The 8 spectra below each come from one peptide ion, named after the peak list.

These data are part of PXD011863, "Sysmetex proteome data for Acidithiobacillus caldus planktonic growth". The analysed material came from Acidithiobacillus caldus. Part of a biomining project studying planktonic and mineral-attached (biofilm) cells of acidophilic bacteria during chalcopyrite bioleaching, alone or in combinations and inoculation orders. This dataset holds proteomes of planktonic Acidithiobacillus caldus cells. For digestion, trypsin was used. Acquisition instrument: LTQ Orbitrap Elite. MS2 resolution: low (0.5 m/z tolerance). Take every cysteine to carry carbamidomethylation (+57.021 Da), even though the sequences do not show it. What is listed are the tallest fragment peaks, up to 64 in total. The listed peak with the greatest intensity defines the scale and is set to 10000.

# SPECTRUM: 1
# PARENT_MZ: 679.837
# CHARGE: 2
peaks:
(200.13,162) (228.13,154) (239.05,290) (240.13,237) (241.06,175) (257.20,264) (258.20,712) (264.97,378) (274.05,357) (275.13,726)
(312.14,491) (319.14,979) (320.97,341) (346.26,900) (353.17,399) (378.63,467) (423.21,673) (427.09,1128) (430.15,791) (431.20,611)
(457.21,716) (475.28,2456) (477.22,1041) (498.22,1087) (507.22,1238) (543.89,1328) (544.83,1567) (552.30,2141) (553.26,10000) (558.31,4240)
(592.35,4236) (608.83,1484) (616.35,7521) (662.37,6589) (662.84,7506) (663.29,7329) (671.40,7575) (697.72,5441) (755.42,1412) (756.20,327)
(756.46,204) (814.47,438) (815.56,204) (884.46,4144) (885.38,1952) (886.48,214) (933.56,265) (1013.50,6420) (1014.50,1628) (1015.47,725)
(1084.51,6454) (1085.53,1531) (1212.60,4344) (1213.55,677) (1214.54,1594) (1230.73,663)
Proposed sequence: AQAREQAEEAQK
Match probability: 0.99
Mods: none
Explained intensity: 34%
Backbone bonds with an ion: 8 of 11
Protein match: Protein TolA (BAE27_07165, A0A1E7YMP1)
Order not fixed by the main ion series: A1-Q2, E5-A7
Peak labels:
- 275.13: y2
- 346.26: y3
- 475.28: y4
- 544.83: y9^2
- 200.13: b2
- 427.09: b4
- 755.42: b7
- 884.46: b8
- 1013.50: b9
- 507.22: b9^2
- 1084.51: b10
- 1212.60: b11
- 257.20: y2-H2O
- 258.20: y2-NH3
- 457.21: y4-H2O
- 498.22: b9-H2O^2
- 885.38: b8 M+1
- 1014.50: b9 M+1
- 1085.53: b10 M+1
- 1213.55: b11 M+1

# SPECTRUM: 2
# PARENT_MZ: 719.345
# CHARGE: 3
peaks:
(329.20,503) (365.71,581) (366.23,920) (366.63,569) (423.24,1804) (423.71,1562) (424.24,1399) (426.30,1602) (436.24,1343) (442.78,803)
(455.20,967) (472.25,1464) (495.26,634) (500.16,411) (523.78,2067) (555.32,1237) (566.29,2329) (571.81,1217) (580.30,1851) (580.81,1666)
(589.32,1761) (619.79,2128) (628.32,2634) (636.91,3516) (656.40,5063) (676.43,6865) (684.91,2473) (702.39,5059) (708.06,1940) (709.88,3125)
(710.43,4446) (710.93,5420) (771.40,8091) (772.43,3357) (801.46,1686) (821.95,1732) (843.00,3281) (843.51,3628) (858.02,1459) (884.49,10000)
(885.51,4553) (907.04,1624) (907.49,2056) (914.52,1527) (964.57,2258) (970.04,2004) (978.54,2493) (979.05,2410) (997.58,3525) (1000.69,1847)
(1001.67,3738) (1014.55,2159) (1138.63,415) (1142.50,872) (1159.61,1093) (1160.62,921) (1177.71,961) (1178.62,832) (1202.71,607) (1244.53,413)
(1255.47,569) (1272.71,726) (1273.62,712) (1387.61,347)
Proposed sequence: NDNQSESRDLLLDTEAHAK
Match probability: 0.99
Mods: none
Explained intensity: 43%
Backbone bonds with an ion: 10 of 18
Order not fixed by the main ion series: N1-N3, S5-D9, A16-H17, A18-K19
Peak labels:
- 426.30: y4
- 555.32: y5
- 656.40: y6
- 771.40: y7
- 884.49: y8
- 442.78: y8^2
- 997.58: y9
- 843.00: y15^2
- 907.04: y16^2
- 472.25: b4
- 523.78: b9^2
- 1159.61: b10
- 580.30: b10^2
- 1272.71: b11
- 636.91: b11^2
- 801.46: b14^2
- 970.04: b17^2
- 455.20: b4-NH3
- 1255.47: b11-NH3
- 772.43: y7 M+1
- 885.51: y8 M+1
- 1160.62: b10 M+1
- 1273.62: b11 M+1

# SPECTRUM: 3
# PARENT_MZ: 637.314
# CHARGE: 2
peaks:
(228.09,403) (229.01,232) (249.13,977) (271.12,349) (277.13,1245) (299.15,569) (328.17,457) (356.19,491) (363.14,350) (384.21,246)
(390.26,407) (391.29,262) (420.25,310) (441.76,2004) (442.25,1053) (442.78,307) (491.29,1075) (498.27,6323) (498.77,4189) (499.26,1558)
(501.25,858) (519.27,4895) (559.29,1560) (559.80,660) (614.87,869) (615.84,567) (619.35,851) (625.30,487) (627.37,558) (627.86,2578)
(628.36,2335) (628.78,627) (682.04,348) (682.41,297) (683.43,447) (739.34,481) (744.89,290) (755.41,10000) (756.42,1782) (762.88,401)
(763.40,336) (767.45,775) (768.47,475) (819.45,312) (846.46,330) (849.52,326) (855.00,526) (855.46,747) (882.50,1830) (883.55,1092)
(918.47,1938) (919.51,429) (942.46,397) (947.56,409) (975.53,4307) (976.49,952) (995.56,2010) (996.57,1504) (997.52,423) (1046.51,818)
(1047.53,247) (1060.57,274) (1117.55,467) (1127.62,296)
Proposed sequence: GVAAGYPYYNAK
Match probability: 0.99
Mods: none
Explained intensity: 46%
Backbone bonds with an ion: 7 of 11
Protein match: SoxAX cytochrome complex subunit A (BAE27_09495, A0A1E7YLZ3)
Order not fixed by the main ion series: G1-V2, P7-Y9, N10-A11
Peak labels:
- 755.41: y6
- 918.47: y7
- 975.53: y8
- 1046.51: y9
- 1117.55: y10
- 559.29: y10^2
- 228.09: b3
- 299.15: b4
- 356.19: b5
- 519.27: b6
- 942.46: b9
- 1127.62: b11
- 501.25: b6-H2O
- 271.12: a4
- 328.17: a5
- 491.29: a6
- 628.36: p-H2O^2
- 756.42: y6 M+1
- 919.51: y7 M+1
- 976.49: y8 M+1
- 1047.53: y9 M+1

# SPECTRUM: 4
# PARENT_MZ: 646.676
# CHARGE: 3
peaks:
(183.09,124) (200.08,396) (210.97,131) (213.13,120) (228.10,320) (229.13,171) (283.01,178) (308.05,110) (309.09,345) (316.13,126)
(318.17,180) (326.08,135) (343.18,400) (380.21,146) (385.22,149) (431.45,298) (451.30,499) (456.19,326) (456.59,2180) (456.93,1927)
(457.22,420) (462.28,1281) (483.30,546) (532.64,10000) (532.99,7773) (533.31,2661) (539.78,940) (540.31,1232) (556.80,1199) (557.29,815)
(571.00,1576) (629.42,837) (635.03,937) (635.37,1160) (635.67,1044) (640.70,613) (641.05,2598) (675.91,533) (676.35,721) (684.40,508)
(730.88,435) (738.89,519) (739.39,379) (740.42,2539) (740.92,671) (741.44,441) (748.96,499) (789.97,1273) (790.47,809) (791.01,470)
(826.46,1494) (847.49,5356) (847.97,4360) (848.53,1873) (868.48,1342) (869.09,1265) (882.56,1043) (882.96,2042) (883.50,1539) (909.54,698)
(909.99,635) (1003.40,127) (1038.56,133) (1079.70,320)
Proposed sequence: NLDVEVRGPGPGRESTVR
Match probability: 0.99
Mods: none
Explained intensity: 36%
Backbone bonds with an ion: 10 of 17
Protein match: Small ribosomal subunit protein uS11 (rpsK, A0A1E7YR44)
Order not fixed by the main ion series: N1-L2, P9-G10, P11-E14, S15-V17
Peak labels:
- 462.28: y4
- 451.30: y8^2
- 556.80: y11^2
- 635.03: y12^2
- 684.40: y13^2
- 456.59: y13^3
- 748.96: y14^2
- 532.64: y15^3
- 571.00: y16^3
- 228.10: b2
- 343.18: b3
- 826.46: b7
- 883.50: b8
- 738.89: b14^2
- 882.56: b17^2
- 200.08: a2
- 641.05: p-H2O^3

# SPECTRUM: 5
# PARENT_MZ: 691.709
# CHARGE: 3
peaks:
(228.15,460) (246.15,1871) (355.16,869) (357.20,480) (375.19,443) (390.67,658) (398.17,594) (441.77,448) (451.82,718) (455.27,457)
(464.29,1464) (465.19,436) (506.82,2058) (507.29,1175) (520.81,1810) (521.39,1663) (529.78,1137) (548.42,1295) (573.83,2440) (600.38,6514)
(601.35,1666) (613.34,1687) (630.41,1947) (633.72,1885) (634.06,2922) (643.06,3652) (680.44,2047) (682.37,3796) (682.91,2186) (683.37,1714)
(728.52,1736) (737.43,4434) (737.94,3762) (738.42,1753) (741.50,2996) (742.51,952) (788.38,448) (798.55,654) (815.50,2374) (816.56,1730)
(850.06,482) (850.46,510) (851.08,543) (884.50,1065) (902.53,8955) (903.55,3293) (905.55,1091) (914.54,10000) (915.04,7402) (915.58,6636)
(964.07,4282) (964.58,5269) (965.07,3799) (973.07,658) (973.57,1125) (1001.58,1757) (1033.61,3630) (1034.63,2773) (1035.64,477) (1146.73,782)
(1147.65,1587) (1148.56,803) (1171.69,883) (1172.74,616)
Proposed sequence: AVARTNKGELMSSKPQEVK
Match probability: 0.99
Mods: none
Explained intensity: 55%
Backbone bonds with an ion: 13 of 18
Order not fixed by the main ion series: V2-R4, T5-N6, G8-E9, P15-Q16
Peak labels:
- 246.15: y2
- 375.19: y3
- 600.38: y5
- 728.52: y6
- 815.50: y7
- 902.53: y8
- 451.82: y8^2
- 1033.61: y9
- 1146.73: y10
- 573.83: y10^2
- 1001.58: y18^2
- 398.17: b4
- 613.34: b6
- 741.50: b7
- 464.29: b9^2
- 520.81: b10^2
- 1171.69: b11
- 737.43: b14^2
- 850.06: b16^2
- 914.54: b17^2
- 964.07: b18^2
- 643.06: b18^3
- 228.15: y2-H2O
- 357.20: y3-H2O
- 884.50: y8-H2O
- 455.27: b9-H2O^2
- 905.55: b17-H2O^2
- 601.35: y5 M+1
- 742.51: b7 M+1
- 903.55: y8 M+1
- 1034.63: y9 M+1
- 1172.74: b11 M+1

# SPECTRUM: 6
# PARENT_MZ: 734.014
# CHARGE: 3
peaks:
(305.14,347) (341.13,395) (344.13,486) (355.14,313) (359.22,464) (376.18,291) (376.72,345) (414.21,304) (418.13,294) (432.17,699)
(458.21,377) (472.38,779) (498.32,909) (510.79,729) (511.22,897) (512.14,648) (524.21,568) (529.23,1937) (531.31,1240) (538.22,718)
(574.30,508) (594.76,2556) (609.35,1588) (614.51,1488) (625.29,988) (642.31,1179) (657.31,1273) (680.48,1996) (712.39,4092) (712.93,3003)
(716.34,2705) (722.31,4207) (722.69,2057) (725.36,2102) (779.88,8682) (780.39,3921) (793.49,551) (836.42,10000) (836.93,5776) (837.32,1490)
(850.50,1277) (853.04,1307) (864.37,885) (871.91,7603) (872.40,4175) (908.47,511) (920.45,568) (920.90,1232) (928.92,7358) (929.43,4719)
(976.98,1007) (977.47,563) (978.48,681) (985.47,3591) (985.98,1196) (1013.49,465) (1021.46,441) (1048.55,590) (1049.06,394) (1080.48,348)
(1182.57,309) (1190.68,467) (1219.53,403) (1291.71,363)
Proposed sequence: DDLNALDAAIGDADHGSNLFR
Match probability: 0.90
Mods: none
Explained intensity: 48%
Backbone bonds with an ion: 8 of 20
Order not fixed by the main ion series: A8-I10, G11-F20
Peak labels:
- 594.76: y11^2
- 722.31: y14^2
- 779.88: y15^2
- 836.42: y16^2
- 871.91: y17^2
- 928.92: y18^2
- 985.47: y19^2
- 657.31: y19^3
- 344.13: b3
- 458.21: b4
- 529.23: b5
- 642.31: b6
- 1013.49: b20^2
- 305.14: y2-NH3
- 531.31: y4-H2O
- 511.22: b5-H2O
- 625.29: b6-NH3
- 976.98: y19-NH3^2 or y19-H2O^2

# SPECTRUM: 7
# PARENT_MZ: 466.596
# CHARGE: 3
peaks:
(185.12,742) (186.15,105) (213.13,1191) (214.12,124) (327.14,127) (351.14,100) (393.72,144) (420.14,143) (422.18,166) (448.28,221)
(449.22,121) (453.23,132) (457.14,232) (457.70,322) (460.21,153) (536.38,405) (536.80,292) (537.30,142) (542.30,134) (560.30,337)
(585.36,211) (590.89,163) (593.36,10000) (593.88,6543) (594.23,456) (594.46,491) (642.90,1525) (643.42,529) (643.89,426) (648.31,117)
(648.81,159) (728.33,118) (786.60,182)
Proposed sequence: IVNGEVPESLRGK
Match probability: 0.90
Mods: none
Explained intensity: 54%
Backbone bonds with an ion: 4 of 12
Protein match: Chaperone protein ClpB (clpB, A0A1E7YLA4)
Order not fixed by the main ion series: G4-E8, S9-K13
Peak labels:
- 560.30: y5
- 536.38: y10^2
- 593.36: y11^2
- 642.90: y12^2
- 213.13: b2
- 185.12: a2

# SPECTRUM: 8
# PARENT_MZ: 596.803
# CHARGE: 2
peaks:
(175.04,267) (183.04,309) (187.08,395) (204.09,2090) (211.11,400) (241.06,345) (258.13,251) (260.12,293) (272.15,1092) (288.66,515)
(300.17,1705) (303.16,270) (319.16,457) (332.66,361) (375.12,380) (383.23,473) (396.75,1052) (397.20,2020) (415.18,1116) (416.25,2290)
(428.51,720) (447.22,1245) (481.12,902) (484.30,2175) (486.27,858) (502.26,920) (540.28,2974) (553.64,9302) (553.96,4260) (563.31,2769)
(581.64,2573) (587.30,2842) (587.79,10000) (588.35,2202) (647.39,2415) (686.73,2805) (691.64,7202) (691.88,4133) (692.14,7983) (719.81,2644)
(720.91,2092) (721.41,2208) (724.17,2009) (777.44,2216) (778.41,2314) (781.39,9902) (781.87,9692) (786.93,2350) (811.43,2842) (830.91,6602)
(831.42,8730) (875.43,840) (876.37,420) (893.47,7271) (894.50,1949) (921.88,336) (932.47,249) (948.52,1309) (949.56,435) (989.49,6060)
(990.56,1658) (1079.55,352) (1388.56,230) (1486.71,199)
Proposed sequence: LWDSKFPDGK
Match probability: 0.99
Mods: none
Explained intensity: 38%
Backbone bonds with an ion: 8 of 9
Order not fixed by the main ion series: G9-K10
Peak labels:
- 204.09: y2
- 319.16: y3
- 416.25: y4
- 563.31: y5
- 691.64: y6
- 778.41: y7
- 893.47: y8
- 447.22: y8^2
- 1079.55: y9
- 540.28: y9^2
- 300.17: b2
- 415.18: b3
- 502.26: b4
- 777.44: b6
- 989.49: b8
- 187.08: y2-NH3
- 875.43: y8-H2O
- 397.20: b3-H2O
- 484.30: b4-H2O
- 272.15: a2
- 587.79: p-H2O^2
- 894.50: y8 M+1
- 990.56: b8 M+1